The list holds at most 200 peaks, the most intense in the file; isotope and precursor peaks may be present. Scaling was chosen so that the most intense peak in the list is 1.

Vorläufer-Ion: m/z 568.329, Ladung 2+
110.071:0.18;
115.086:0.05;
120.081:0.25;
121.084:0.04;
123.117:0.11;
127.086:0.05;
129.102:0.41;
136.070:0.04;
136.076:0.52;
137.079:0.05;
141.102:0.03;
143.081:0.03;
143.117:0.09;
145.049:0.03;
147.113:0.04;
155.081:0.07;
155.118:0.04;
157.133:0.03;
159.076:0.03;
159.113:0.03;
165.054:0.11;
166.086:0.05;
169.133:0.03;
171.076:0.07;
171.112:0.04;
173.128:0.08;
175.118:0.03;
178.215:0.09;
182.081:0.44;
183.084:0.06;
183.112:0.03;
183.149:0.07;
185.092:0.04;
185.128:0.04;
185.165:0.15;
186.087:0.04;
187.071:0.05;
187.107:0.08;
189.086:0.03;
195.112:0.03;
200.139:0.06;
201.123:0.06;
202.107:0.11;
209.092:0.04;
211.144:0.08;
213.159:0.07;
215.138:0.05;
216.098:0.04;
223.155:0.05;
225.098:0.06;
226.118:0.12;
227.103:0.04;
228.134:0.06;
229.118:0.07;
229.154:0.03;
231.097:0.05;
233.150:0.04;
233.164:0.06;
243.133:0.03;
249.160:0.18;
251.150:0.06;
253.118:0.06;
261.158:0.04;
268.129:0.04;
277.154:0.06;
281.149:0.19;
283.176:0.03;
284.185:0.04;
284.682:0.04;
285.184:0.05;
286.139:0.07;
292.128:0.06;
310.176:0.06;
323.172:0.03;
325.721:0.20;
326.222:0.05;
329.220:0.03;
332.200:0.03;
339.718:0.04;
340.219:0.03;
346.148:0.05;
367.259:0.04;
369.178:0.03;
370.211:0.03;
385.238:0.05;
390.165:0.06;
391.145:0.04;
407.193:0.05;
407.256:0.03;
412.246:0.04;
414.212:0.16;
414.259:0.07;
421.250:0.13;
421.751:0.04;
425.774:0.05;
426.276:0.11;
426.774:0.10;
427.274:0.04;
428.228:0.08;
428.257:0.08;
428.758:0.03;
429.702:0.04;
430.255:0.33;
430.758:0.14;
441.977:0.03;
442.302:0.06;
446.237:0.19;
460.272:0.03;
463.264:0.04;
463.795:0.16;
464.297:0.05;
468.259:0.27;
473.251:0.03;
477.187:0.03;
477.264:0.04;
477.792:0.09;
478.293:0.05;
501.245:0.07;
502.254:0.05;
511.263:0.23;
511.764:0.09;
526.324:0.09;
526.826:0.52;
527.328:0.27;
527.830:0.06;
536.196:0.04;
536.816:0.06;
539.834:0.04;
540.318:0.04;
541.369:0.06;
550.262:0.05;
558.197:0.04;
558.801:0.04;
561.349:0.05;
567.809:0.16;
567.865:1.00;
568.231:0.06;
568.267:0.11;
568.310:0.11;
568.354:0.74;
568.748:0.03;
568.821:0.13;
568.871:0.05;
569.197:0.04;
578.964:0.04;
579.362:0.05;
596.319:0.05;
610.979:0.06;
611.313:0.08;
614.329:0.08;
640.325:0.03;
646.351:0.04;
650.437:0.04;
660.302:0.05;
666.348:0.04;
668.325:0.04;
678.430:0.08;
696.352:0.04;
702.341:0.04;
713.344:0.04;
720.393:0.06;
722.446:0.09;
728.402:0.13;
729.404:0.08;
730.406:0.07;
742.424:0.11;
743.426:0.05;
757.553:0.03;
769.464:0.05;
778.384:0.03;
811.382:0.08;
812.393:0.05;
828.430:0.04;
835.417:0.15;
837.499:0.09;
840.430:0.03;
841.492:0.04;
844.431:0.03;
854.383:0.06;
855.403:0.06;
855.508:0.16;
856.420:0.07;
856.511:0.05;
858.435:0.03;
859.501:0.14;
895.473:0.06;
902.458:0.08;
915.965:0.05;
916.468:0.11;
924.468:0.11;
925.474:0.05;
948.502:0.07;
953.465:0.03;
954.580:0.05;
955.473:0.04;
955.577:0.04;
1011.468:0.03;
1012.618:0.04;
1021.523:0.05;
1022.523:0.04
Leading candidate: YLHSIKIVY
Probability correct: 99%
Modifications: none; Formula: C56H86N12O13; Matched intensity: 23%; Backbone bonds with an ion: 7 of 8; Taxon: Homo sapiens; Order not shown by the fragments: Y1-L2
What each peak is: 136.08 imm Y, 182.08 y1, 430.26 y7(2+), 281.15 y2, 249.16 a2, 110.07 imm H, 414.21 b3, 855.51 b7, 430.76 y7(2+) M+1, 859.50 y7, 421.25 y7-18(2+), 742.42 b6, 477.79 b8(2+), 837.50 b7-18, 722.45 y6, 614.33 b5, 428.26 b7(2+), 501.25 b4, 442.30 int(SIKI), 183.08 y1 M+1, 277.15 b2, 856.51 b7 M+1, 743.43 b6 M+1, 954.58 b8, 478.29 b8(2+) M+1, 137.08 imm Y M+1, 502.25 b4 M+1, 596.32 b5-18, 955.58 b8 M+1, 421.75 y7-18(2+) M+1, 841.49 y7-18, 473.25 a4, 329.22 int(SIK), 428.76 b7(2+) M+1

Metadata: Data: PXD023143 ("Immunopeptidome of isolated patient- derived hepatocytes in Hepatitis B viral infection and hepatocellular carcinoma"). In terms of species, the sample is from Homo sapiens. The sample: extract: HLA-I bound peptides (immunoprecipitation). The peptides went into the measurement without being digested by a protease. MS/MS on Orbitrap Fusion Lumos, fragmentation by HCD.